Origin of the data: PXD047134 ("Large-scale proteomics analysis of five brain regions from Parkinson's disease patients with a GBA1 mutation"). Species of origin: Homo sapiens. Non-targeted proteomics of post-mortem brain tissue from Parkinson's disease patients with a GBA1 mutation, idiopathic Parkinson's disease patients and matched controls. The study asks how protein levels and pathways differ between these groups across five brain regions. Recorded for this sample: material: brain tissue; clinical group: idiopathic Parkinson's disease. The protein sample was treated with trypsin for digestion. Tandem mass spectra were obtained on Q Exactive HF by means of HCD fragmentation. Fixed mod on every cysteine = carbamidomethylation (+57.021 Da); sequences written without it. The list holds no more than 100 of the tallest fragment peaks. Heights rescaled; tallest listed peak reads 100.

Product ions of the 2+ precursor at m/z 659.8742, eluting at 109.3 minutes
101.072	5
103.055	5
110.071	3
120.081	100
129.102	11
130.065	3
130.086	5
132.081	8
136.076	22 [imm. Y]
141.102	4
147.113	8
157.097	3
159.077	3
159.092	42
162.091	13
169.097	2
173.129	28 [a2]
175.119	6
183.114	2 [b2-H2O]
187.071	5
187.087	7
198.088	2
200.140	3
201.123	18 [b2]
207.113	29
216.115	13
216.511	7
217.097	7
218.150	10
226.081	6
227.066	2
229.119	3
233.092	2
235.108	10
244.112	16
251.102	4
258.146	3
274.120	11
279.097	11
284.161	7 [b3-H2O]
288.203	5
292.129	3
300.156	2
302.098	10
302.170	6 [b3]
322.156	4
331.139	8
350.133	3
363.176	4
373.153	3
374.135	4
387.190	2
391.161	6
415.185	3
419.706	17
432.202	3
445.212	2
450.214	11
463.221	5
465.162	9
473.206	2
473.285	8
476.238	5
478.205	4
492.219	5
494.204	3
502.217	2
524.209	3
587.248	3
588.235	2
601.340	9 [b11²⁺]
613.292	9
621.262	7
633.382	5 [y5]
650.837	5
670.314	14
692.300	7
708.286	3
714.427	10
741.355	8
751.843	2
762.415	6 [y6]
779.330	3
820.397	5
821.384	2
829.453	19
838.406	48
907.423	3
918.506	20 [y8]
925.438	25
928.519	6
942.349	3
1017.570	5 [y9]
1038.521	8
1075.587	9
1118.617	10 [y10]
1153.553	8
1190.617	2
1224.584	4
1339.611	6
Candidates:
  TVTVGVEYRPVV (0.75)
Measured neutral mass: 1317.734 Da